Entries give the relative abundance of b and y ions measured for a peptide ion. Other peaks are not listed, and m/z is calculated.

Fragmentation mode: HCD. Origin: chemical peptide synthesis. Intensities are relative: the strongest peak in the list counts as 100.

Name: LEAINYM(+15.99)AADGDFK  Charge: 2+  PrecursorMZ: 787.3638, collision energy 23
1) moz:147.113, intensity:6, assignment:y1
2) moz:243.134, intensity:62, assignment:b2
3) moz:294.181, intensity:21, assignment:y2
4) moz:314.171, intensity:100, assignment:b3
5) moz:409.208, intensity:3, assignment:y3
6) moz:427.255, intensity:25, assignment:b4
7) moz:435.687, intensity:1, assignment:y8^2
8) moz:466.230, intensity:16, assignment:y4
9) moz:517.218, intensity:2, assignment:y9^2
10) moz:541.298, intensity:10, assignment:b5
11) moz:574.240, intensity:11, assignment:y10^2
12) moz:581.257, intensity:14, assignment:y5
13) moz:630.782, intensity:9, assignment:y11^2
14) moz:652.294, intensity:12, assignment:y6
15) moz:666.300, intensity:27, assignment:y12^2
16) moz:704.361, intensity:6, assignment:b6
17) moz:723.331, intensity:20, assignment:y7
18) moz:730.822, intensity:5, assignment:y13^2
19) moz:851.397, intensity:3, assignment:b7
20) moz:870.366, intensity:25, assignment:y8
21) moz:922.434, intensity:2, assignment:b8
22) moz:993.471, intensity:2, assignment:b9
23) moz:1033.430, intensity:23, assignment:y9
24) moz:1108.498, intensity:2, assignment:b10
25) moz:1147.472, intensity:51, assignment:y10
26) moz:1165.519, intensity:1, assignment:b11
27) moz:1260.557, intensity:12, assignment:y11
28) moz:1280.546, intensity:3, assignment:b12
29) moz:1331.594, intensity:16, assignment:y12
30) moz:1427.615, intensity:1, assignment:b13
31) moz:1460.636, intensity:1, assignment:y13

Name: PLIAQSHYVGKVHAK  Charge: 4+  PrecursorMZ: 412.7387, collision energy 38
1) moz:147.113, intensity:25, assignment:y1
2) moz:178.108, intensity:9, assignment:y3^2
3) moz:211.144, intensity:78, assignment:b2
4) moz:218.150, intensity:55, assignment:y2
5) moz:227.642, intensity:5, assignment:y4^2
6) moz:324.228, intensity:18, assignment:b3
7) moz:355.209, intensity:100, assignment:y3
8) moz:369.735, intensity:3, assignment:y7^2
9) moz:374.211, intensity:8, assignment:b7^2
10) moz:395.265, intensity:12, assignment:b4
11) moz:442.242, intensity:2, assignment:y12^3
12) moz:451.266, intensity:3, assignment:y8^2
13) moz:454.277, intensity:33, assignment:y4
14) moz:455.743, intensity:5, assignment:b8^2
15) moz:519.796, intensity:23, assignment:y9^2
16) moz:523.324, intensity:3, assignment:b5
17) moz:563.312, intensity:17, assignment:y10^2
18) moz:582.372, intensity:8, assignment:y5
19) moz:627.341, intensity:7, assignment:y11^2
20) moz:639.394, intensity:52, assignment:y6
21) moz:662.860, intensity:30, assignment:y12^2
22) moz:719.402, intensity:7, assignment:y13^2
23) moz:738.462, intensity:43, assignment:y7
24) moz:747.415, intensity:4, assignment:b7
25) moz:901.525, intensity:41, assignment:y8
26) moz:910.478, intensity:2, assignment:b8
27) moz:1038.584, intensity:8, assignment:y9
28) moz:1125.616, intensity:9, assignment:y10

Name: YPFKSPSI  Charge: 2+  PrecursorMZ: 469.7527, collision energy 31
1) moz:132.102, intensity:11, assignment:y1
2) moz:219.134, intensity:8, assignment:y2
3) moz:261.123, intensity:8, assignment:b2
4) moz:316.187, intensity:22, assignment:y3
5) moz:360.689, intensity:3, assignment:b6^2
6) moz:388.221, intensity:100, assignment:y7^2
7) moz:403.219, intensity:18, assignment:y4
8) moz:408.192, intensity:2, assignment:b3
9) moz:531.314, intensity:17, assignment:y5
10) moz:536.287, intensity:3, assignment:b4
11) moz:623.319, intensity:4, assignment:b5
12) moz:678.382, intensity:35, assignment:y6
13) moz:720.372, intensity:1, assignment:b6
14) moz:775.435, intensity:23, assignment:y7
15) moz:807.404, intensity:4, assignment:b7

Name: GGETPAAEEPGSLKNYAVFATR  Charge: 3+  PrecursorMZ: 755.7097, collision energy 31
1) moz:115.050, intensity:15, assignment:b2
2) moz:175.119, intensity:7, assignment:y1
3) moz:244.093, intensity:29, assignment:b3
4) moz:276.167, intensity:1, assignment:y2
5) moz:345.140, intensity:25, assignment:b4
6) moz:347.204, intensity:4, assignment:y3
7) moz:442.193, intensity:1, assignment:b5
8) moz:494.272, intensity:10, assignment:y4
9) moz:513.230, intensity:2, assignment:b6
10) moz:535.293, intensity:4, assignment:y9^2
11) moz:584.267, intensity:2, assignment:b7
12) moz:593.341, intensity:8, assignment:y5
13) moz:663.862, intensity:3, assignment:y12^2
14) moz:664.378, intensity:14, assignment:y6
15) moz:712.388, intensity:62, assignment:y13^2
16) moz:776.910, intensity:10, assignment:y14^2
17) moz:827.441, intensity:8, assignment:y7
18) moz:841.431, intensity:15, assignment:y15^2
19) moz:876.949, intensity:32, assignment:y16^2
20) moz:886.429, intensity:1, assignment:b18^2
21) moz:912.468, intensity:25, assignment:y17^2
22) moz:941.484, intensity:19, assignment:y8
23) moz:960.994, intensity:100, assignment:y18^2
24) moz:1011.518, intensity:6, assignment:y19^2
25) moz:1069.579, intensity:7, assignment:y9
26) moz:1076.039, intensity:1, assignment:y20^2
27) moz:1182.663, intensity:3, assignment:y10
28) moz:1269.695, intensity:1, assignment:y11
29) moz:1326.716, intensity:3, assignment:y12
30) moz:1423.769, intensity:21, assignment:y13
31) moz:1552.812, intensity:2, assignment:y14

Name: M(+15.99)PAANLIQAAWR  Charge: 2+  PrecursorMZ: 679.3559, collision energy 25
1) moz:175.119, intensity:15, assignment:y1
2) moz:245.095, intensity:57, assignment:b2
3) moz:316.133, intensity:42, assignment:b3
4) moz:361.198, intensity:24, assignment:y2
5) moz:387.170, intensity:37, assignment:b4
6) moz:432.235, intensity:18, assignment:y3
7) moz:501.213, intensity:13, assignment:b5
8) moz:503.272, intensity:32, assignment:y4
9) moz:557.312, intensity:4, assignment:y10^2
10) moz:605.838, intensity:36, assignment:y11^2
11) moz:614.297, intensity:27, assignment:b6
12) moz:631.331, intensity:74, assignment:y5
13) moz:727.381, intensity:15, assignment:b7
14) moz:744.415, intensity:92, assignment:y6
15) moz:855.439, intensity:6, assignment:b8
16) moz:857.499, intensity:42, assignment:y7
17) moz:926.476, intensity:4, assignment:b9
18) moz:971.542, intensity:91, assignment:y8
19) moz:997.514, intensity:8, assignment:b10
20) moz:1042.579, intensity:100, assignment:y9
21) moz:1113.616, intensity:55, assignment:y10
22) moz:1183.593, intensity:4, assignment:b11
23) moz:1210.669, intensity:18, assignment:y11

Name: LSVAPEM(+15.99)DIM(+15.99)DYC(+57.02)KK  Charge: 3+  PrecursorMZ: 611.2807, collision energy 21
1) moz:147.113, intensity:1, assignment:y1
2) moz:201.123, intensity:23, assignment:b2
3) moz:299.655, intensity:1, assignment:y4^2
4) moz:300.192, intensity:10, assignment:b3
5) moz:371.229, intensity:13, assignment:b4
6) moz:435.238, intensity:1, assignment:y3
7) moz:468.282, intensity:1, assignment:b5
8) moz:487.228, intensity:2, assignment:y7^2
9) moz:598.302, intensity:1, assignment:y4
10) moz:618.259, intensity:1, assignment:y9^2
11) moz:682.780, intensity:1, assignment:y10^2
12) moz:713.329, intensity:1, assignment:y5
13) moz:731.307, intensity:100, assignment:y11^2
14) moz:744.360, intensity:1, assignment:b7
15) moz:766.825, intensity:67, assignment:y12^2
16) moz:816.359, intensity:66, assignment:y13^2
17) moz:859.875, intensity:37, assignment:y14^2
18) moz:860.364, intensity:32, assignment:y6
19) moz:973.448, intensity:1, assignment:y7
20) moz:1088.475, intensity:1, assignment:y8

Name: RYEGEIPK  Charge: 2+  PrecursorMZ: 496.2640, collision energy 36
1) moz:147.113, intensity:13, assignment:y1
2) moz:244.166, intensity:46, assignment:y2
3) moz:318.143, intensity:1, assignment:b5^2
4) moz:320.172, intensity:1, assignment:b2
5) moz:357.250, intensity:1, assignment:y3
6) moz:449.214, intensity:4, assignment:b3
7) moz:506.236, intensity:6, assignment:b4
8) moz:543.314, intensity:1, assignment:y5
9) moz:635.278, intensity:100, assignment:b5
10) moz:748.362, intensity:26, assignment:b6
11) moz:845.415, intensity:1, assignment:b7

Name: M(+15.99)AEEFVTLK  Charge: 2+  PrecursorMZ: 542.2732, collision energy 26
1) moz:147.113, intensity:22, assignment:y1
2) moz:219.080, intensity:67, assignment:b2
3) moz:260.197, intensity:15, assignment:y2
4) moz:348.122, intensity:27, assignment:b3
5) moz:361.245, intensity:44, assignment:y3
6) moz:433.237, intensity:2, assignment:y7^2
7) moz:460.313, intensity:23, assignment:y4
8) moz:477.165, intensity:10, assignment:b4
9) moz:607.381, intensity:35, assignment:y5
10) moz:624.233, intensity:6, assignment:b5
11) moz:723.302, intensity:5, assignment:b6
12) moz:736.424, intensity:63, assignment:y6
13) moz:824.349, intensity:4, assignment:b7
14) moz:865.467, intensity:100, assignment:y7
15) moz:936.504, intensity:38, assignment:y8